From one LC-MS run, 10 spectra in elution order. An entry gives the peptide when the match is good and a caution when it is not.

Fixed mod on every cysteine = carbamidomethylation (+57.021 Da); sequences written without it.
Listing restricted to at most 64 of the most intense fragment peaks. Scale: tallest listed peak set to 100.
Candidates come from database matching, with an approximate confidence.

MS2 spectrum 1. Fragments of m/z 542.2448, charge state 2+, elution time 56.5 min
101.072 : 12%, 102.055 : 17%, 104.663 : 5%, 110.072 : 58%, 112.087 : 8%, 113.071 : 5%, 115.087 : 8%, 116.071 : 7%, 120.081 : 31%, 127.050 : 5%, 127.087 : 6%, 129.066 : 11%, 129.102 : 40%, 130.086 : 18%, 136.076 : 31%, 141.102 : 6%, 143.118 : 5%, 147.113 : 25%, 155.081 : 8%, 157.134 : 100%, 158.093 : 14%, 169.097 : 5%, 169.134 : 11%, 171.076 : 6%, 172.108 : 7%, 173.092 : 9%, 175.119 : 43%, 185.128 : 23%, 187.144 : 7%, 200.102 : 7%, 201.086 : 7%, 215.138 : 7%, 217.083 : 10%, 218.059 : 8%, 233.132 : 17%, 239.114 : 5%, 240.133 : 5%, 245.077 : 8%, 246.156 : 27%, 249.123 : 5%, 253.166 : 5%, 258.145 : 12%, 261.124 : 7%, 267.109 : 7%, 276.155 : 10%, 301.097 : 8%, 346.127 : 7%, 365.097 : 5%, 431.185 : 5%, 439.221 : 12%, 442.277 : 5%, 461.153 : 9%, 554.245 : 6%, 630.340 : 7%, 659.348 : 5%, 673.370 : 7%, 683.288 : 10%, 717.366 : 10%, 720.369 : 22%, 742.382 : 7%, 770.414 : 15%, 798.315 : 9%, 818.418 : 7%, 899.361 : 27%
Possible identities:
#1 AITDEDYEK | very high, 99%
Molecular formula: C46H70N10O20 | Backbone bonds with an ion: 7 of 8 | Residues the ladder does not order: A1-I2
What each peak is: immonium E (102.055), y1-H2O (129.102), y1-NH3 (130.086), immonium Y (136.076), y1 (147.113), a2 (157.134), b2 (185.128), y2-H2O (258.145), y2 (276.155), int. TDE (346.127), y3 (439.221), int. TDED (461.153), y4 (554.245), y5 (683.288), y6 (798.315), y7 (899.361)

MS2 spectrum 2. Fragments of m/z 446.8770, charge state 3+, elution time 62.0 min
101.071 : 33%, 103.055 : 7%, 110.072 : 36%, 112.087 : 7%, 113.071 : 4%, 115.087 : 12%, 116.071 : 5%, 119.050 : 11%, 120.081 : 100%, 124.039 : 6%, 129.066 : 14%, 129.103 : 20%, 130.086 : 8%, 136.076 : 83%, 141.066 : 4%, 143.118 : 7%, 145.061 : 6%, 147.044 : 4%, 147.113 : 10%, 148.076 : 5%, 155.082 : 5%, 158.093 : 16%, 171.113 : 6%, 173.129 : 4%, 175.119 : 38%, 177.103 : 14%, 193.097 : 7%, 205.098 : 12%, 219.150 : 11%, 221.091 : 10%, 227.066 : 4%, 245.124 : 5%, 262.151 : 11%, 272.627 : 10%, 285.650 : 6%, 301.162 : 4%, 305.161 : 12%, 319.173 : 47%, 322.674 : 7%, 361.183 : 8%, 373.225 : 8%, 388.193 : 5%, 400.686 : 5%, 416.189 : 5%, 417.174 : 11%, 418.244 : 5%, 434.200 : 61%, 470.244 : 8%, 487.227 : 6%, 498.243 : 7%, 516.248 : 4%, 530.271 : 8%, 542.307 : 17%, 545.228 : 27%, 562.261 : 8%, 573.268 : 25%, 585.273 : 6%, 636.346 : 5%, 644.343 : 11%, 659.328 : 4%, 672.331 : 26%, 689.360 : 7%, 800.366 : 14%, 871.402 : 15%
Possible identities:
#1 YGFVAGASSHADR picked at isotope +1 | high, 90%
Molecular formula: C58H84N18O19 | Backbone bonds with an ion: 7 of 12 | Residues the ladder does not order: Y1-G2, F3-V4, G6-S8, A11-D12
What each peak is: immonium H (110.072), immonium R-NH3 (112.087), immonium F (120.081), immonium Y (136.076), y1-NH3 (158.093), y1 (175.119), a2 (193.097), b2 (221.091), y3 (361.183), y8²⁺ (400.686), y4 (498.243), y5 (585.273), y8 (800.366), y9 (871.402)

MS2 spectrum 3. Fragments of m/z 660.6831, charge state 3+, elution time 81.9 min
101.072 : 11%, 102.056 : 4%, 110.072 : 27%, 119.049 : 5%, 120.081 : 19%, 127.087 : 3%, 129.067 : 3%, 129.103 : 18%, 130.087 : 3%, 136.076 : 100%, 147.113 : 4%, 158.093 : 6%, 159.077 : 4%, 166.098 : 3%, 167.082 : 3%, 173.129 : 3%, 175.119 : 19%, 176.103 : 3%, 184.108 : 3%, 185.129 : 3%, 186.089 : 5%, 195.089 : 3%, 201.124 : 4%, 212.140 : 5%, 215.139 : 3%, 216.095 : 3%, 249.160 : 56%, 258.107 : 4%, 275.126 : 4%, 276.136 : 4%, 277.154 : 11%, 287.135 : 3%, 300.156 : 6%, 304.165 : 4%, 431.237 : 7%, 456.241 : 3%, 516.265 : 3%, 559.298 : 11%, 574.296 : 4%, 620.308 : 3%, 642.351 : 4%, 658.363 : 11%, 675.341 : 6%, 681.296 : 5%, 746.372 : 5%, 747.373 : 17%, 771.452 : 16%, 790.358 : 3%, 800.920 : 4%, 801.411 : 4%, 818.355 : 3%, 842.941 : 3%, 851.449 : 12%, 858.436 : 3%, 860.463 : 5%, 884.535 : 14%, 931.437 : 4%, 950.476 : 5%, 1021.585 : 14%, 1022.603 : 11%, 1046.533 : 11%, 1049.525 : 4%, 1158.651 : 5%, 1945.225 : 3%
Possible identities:
#1 YITGQEGAHHLLVQGQAR picked at isotope +2 | very high, 99%
Molecular formula: C86H136N28O26 | Backbone bonds with an ion: 10 of 17 | Residues the ladder does not order: Y1-I2, G4-A8, G15-A17
What each peak is: immonium Q (101.072), immonium E (102.056), immonium H (110.072), int. GA (129.067), immonium Y (136.076), y1-NH3 (158.093), int. TG (159.077), y1 (175.119), int. GQ (186.089), int. IT (215.139), a2 (249.160), int. QE (258.107), int. HH (275.126), b2 (277.154), int. TGQ (287.135), y4 (431.237), y5 (559.298), y6 (658.363), y7 (771.452), y15²⁺ (800.920), y16-NH3²⁺ (842.941), y16²⁺ (851.449), b16-NH3²⁺ (858.436), y8 (884.535), y9 (1021.585), y10 (1158.651)

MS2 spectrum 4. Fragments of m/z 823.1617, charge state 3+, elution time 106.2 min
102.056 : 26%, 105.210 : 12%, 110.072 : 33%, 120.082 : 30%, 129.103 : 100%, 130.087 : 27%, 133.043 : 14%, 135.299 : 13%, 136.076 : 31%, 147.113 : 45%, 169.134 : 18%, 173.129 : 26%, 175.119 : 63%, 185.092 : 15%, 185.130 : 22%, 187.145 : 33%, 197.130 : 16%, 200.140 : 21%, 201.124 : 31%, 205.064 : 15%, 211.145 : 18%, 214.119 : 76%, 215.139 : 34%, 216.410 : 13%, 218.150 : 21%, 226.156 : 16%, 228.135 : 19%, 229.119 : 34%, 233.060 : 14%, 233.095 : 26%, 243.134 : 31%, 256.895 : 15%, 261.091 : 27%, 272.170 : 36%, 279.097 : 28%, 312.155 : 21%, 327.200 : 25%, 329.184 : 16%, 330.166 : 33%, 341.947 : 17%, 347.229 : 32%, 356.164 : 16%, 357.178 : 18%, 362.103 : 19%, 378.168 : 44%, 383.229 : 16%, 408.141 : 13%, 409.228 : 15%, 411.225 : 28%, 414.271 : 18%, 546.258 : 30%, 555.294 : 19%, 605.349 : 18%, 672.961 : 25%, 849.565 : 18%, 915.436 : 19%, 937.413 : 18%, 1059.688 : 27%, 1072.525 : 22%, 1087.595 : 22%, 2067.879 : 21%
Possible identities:
#1 VETVQPVKPETAKPLPKPLPVAK picked at isotope +1 | high, 90%
Molecular formula: C115H196N28O31 | Backbone bonds with an ion: 6 of 22 | Residues the ladder does not order: V1-E2, V4-K13, P14-L19, P20-V21
What each peak is: immonium E (102.056), y1-H2O (129.103), y1-NH3 (130.087), y1 (147.113), y2-H2O (200.140), a2 (201.124), y2 (218.150), b2 (229.119), b3-H2O (312.155), b3 (330.166), b4-H2O (411.225), y4 (414.271), y10 (1059.688)

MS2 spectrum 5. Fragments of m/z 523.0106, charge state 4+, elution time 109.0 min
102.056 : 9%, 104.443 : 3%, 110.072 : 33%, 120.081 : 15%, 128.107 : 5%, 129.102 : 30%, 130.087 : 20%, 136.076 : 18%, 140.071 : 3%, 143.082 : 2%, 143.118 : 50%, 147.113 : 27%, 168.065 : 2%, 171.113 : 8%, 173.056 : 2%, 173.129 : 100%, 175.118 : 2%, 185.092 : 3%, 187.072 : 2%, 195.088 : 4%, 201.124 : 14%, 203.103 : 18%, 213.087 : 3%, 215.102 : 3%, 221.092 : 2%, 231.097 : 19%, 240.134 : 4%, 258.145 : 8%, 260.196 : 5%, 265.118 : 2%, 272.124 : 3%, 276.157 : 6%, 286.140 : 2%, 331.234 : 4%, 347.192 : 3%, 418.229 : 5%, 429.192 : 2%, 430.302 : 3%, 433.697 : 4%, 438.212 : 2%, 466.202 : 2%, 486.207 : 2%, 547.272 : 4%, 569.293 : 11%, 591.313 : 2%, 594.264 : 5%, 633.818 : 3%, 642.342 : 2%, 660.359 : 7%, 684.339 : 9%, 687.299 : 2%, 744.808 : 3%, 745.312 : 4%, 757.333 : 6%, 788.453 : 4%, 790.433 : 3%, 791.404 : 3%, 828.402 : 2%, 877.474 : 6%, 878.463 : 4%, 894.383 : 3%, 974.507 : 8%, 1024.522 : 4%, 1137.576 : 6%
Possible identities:
#1 AVDGVGHGAYHFSSGTDVAIK picked at isotope +1 | high, 90%
Molecular formula: C92H138N26O30 | Backbone bonds with an ion: 9 of 20 | Residues the ladder does not order: A1-V2, G4-H11, S14-D17
What each peak is: immonium H (110.072), immonium F (120.081), y1-H2O (129.102), y1-NH3 (130.087), immonium Y (136.076), a2 (143.118), y1 (147.113), b2 (171.113), a3 (258.145), y2 (260.196), int. VDG (272.124), b3 (286.140), y3 (331.234), int. HGAY (429.192), y4 (430.302), y8 (790.433), y9 (877.474), y10 (1024.522)

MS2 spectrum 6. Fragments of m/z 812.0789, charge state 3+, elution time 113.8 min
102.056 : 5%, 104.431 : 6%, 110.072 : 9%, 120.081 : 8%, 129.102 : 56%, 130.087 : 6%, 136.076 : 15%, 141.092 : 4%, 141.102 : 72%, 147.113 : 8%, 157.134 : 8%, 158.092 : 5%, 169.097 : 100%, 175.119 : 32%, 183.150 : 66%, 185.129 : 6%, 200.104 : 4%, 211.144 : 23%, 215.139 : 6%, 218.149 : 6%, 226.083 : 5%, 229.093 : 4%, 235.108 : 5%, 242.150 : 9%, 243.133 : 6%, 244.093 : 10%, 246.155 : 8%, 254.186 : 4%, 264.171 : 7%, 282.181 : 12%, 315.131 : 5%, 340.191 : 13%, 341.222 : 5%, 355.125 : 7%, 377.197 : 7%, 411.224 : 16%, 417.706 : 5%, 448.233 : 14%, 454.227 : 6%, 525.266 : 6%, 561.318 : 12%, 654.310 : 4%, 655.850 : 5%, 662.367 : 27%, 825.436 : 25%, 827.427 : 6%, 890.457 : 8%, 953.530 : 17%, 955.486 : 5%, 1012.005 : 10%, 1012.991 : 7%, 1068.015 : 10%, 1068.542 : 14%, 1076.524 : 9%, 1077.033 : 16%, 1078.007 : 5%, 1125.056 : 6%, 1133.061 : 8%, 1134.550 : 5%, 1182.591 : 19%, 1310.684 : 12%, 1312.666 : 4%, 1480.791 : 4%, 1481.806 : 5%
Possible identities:
#1 APIENEANNGLKNDKYTLAMAR picked at isotope +1 | very high, 99%
Molecular formula: C103H169N31O35S | Backbone bonds with an ion: 17 of 21 | Residues the ladder does not order: A1-P2, A7-N9, G10-L11
What each peak is: immonium E (102.056), immonium Y (136.076), a2 (141.102), int. LA-CO (157.134), y1-NH3 (158.092), b2 (169.097), y1 (175.119), int. PI-CO (183.150), int. LA (185.129), int. PI (211.144), int. TL (215.139), int. EN-H2O (226.083), int. NN (229.093), int. IE (243.133), int. EN (244.093), y2 (246.155), a3 (254.186), b3-H2O (264.171), b3 (282.181), int. NEA (315.131), y3 (377.197), b4 (411.224), y4 (448.233), int. PIEN (454.227), b5 (525.266), y5 (561.318), b6 (654.310), y11²⁺ (655.850), y6 (662.367), y7 (825.436), y16²⁺ (890.457), y8 (953.530), y18²⁺ (1012.005), y19-NH3²⁺ (1068.015), y9 (1068.542), y19²⁺ (1076.524), y19²⁺ 13C (1077.033), y20²⁺ (1133.061), y10 (1182.591), y11 (1310.684), y13 (1480.791), y13 13C (1481.806)

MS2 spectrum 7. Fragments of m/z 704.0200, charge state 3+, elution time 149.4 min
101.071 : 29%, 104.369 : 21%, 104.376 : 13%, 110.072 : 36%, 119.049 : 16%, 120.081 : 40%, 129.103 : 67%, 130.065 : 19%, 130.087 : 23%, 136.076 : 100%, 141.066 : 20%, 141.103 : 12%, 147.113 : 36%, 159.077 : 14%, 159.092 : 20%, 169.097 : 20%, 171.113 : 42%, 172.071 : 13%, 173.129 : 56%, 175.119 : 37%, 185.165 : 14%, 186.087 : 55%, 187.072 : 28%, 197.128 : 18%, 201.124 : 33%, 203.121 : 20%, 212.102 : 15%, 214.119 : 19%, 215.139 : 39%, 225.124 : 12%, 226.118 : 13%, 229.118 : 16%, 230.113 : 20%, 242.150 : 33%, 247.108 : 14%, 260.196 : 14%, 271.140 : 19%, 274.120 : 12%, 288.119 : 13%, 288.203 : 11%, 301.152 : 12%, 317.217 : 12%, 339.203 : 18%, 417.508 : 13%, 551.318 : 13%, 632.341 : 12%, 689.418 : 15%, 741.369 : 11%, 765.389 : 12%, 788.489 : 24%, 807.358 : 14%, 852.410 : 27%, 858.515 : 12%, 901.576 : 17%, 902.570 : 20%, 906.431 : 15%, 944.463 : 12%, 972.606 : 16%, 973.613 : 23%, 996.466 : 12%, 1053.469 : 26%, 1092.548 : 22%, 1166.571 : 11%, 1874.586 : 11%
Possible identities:
#1 VNGLVEEFNKQN(deam)ADYQIK | moderate, 70%
What each peak is: immonium Q (101.071), immonium F (120.081), y1-H2O (129.103), y1-NH3 (130.087), immonium Y (136.076), y1 (147.113), b2 (214.119), y2 (260.196), b3 (271.140), y4 (551.318), b7 (741.369), y7 (852.410)

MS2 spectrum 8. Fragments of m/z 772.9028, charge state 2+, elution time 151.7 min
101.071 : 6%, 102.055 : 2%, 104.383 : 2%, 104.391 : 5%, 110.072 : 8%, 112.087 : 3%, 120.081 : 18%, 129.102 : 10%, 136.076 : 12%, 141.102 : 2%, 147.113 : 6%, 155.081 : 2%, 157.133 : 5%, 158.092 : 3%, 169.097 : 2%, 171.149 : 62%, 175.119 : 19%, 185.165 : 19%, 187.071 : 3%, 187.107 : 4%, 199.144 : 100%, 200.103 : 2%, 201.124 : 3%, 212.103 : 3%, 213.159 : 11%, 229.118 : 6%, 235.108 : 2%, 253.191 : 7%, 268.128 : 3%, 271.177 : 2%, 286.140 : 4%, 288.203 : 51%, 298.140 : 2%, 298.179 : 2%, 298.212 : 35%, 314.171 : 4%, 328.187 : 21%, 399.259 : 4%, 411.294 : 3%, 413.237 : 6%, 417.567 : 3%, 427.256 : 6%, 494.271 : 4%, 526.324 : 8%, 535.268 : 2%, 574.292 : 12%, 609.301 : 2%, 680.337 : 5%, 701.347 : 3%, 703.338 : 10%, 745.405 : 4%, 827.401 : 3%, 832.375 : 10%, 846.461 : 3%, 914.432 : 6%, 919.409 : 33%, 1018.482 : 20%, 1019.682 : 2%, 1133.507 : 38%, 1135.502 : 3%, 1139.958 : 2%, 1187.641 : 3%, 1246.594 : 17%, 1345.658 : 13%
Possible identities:
#1 VVVIDVSEEGNDLR picked at isotope +1 | very high, 99%
Molecular formula: C65H110N18O25 | Backbone bonds with an ion: 10 of 13 | Residues the ladder does not order: G10-D12
What each peak is: immonium E (102.055), immonium R-NH3 (112.087), y1-NH3 (158.092), int. VS-H2O (169.097), a2 (171.149), y1 (175.119), int. VI-CO (185.165), int. EG (187.071), int. VS (187.107), b2 (199.144), int. ID-CO (201.124), int. VI (213.159), int. ID (229.118), y2-NH3 (271.177), y2 (288.203), b3 (298.212), int. VID (328.187), b4 (411.294), int. VVID (427.256), b5 (526.324), y5 (574.292), y6 (703.338), y7 (832.375), y8 (919.409), y9 (1018.482), y10 (1133.507), y11 (1246.594), y12 (1345.658)

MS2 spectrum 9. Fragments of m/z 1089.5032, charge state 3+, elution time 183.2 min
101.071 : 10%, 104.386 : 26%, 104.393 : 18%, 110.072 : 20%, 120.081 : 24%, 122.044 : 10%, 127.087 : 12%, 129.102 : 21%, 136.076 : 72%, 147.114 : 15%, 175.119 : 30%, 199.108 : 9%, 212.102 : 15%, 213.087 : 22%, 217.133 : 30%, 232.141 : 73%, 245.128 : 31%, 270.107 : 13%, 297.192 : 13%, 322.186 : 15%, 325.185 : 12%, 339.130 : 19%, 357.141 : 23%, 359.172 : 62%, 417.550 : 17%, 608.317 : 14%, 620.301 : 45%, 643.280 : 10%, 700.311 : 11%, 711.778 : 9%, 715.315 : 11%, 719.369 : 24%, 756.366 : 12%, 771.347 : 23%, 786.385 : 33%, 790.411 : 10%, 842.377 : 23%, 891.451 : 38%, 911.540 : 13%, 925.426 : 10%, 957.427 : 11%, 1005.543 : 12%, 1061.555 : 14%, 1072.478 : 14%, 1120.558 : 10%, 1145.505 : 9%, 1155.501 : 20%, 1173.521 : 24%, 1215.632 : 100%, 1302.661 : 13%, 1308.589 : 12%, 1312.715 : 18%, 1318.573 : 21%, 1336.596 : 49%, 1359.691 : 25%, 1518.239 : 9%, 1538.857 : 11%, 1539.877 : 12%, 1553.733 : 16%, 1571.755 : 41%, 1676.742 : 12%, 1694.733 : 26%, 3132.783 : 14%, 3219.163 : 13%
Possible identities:
#1 YIDNHGAATETYPFNPN(deam)GSPGGLTAVTTADGR picked at isotope +1 | high, 90%
Molecular formula: C141H209N39O51 | Backbone bonds with an ion: 18 of 31 | Residues the ladder does not order: Y1-H5, T9-E10, P13-N15, P16-N17, P20-G21, G22-L23, T27-D30
What each peak is: immonium H (110.072), immonium F (120.081), immonium Y (136.076), y1 (175.119), int. NP (212.102), int. PN(deam) (213.087), int. PF-CO (217.133), y2 (232.141), int. PF (245.128), int. PN(deam)G (270.107), int. PGGL (325.185), int. PN(deam)GS (357.141), int. PFN (359.172), y13²⁺ (608.317), y6 (620.301), b5 (643.280), b6 (700.311), y7 (719.369), b7 (771.347), y17²⁺ (786.385), y8 (790.411), b8 (842.377), y9 (891.451), b9-H2O (925.426), y11 (1061.555), b10 (1072.478), b11-H2O (1155.501), b11 (1173.521), y13 (1215.632), y14 (1302.661), a12 (1308.589), b12-H2O (1318.573), b12 (1336.596), y15 (1359.691), y17-H2O (1553.733), y17 (1571.755), b15-H2O (1676.742), b15 (1694.733)

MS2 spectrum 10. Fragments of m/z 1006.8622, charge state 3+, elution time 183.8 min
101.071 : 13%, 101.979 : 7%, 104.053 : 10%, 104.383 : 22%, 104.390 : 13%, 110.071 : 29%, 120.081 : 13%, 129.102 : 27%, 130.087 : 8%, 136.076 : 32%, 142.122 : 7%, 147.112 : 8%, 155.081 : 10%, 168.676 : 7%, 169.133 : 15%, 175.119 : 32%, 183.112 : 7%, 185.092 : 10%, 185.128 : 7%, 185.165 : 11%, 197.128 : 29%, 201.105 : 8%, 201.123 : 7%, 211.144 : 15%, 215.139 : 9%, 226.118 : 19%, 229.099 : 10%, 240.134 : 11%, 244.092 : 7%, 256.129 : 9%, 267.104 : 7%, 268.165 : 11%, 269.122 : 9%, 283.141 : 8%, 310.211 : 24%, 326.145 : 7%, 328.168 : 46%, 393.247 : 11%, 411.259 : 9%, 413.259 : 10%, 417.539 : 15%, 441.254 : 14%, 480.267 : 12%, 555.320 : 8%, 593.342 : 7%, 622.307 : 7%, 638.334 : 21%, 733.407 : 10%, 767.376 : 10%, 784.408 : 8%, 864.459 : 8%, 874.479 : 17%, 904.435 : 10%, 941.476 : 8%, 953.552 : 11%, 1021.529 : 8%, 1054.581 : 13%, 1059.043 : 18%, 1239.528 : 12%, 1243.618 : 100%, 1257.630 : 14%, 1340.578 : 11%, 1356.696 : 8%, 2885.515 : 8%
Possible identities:
#1 MPVITTASVPQGPNGPLIPEIHESAPHAR picked at isotope +2 | high, 90%
Molecular formula: C133H214N38O40S | Backbone bonds with an ion: 12 of 28 | Residues the ladder does not order: T5-V9, P10-L17, P19-I21, S24-A25, P26-A28
What each peak is: immonium Q (101.071), immonium M (104.053), immonium H (110.071), y1 (175.119), a2 (201.105), b2 (229.099), int. SAP (256.129), int. GPL (268.165), int. GPN (269.122), int. PQG (283.141), int. PVI (310.211), int. GPNG (326.145), b3 (328.168), int. PVIT (411.259), a4 (413.259), b4 (441.254), y4 (480.267), y11²⁺ (622.307), y6 (638.334), y7 (767.376), y8 (904.435), y20²⁺ (1059.043), y11 (1243.618), y12 (1356.696), y28 (2885.515)

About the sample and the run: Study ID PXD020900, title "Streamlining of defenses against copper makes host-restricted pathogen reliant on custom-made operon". Source organism: Bordetella bronchiseptica. Recorded for this sample: material: cells; medium: Stainer-Scholte medium. Digestion enzyme: trypsin. The spectra were recorded on Q Exactive.